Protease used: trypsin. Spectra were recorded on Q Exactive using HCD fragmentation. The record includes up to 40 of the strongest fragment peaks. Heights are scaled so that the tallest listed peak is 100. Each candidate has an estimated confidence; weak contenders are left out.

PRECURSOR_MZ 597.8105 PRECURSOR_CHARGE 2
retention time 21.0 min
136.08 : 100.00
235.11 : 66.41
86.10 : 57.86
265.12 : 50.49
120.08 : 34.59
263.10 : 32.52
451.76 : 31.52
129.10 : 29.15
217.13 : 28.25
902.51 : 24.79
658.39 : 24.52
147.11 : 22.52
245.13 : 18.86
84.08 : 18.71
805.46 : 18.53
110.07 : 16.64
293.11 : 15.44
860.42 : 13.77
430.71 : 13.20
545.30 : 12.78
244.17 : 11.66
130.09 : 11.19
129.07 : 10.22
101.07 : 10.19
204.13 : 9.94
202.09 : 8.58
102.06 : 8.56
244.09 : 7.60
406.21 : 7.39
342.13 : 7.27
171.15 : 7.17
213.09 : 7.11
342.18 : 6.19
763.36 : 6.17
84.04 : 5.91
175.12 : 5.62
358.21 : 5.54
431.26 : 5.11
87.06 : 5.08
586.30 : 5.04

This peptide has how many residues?
It has 10 residues.

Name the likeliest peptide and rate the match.
YEPFINNLGK (prob. 99%)

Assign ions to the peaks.
* 84.04 = E-H2O immonium
* 84.08 = K-NH3 immonium
* 86.10 = L/I immonium
* 87.06 = N immonium
* 102.06 = E immonium
* 120.08 = F immonium
* 129.10 = y(1)-H2O+
* 130.09 = y(1)-NH3+
* 136.08 = Y immonium
* 147.11 = y(1)+
* 204.13 = y(2)+
* 217.13 = internal-PF-CO
* 245.13 = internal-PF
* 265.12 = a(2)+
* 293.11 = b(2)+
* 342.18 = internal-INN
* 358.21 = internal-PFI
* 431.26 = y(4)+
* 451.76 = y(8)++
* 545.30 = y(5)+
* 586.30 = internal-PFINN
* 658.39 = y(6)+
* 805.46 = y(7)+
* 902.51 = y(8)+

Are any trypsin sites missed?
Missed sites: 0.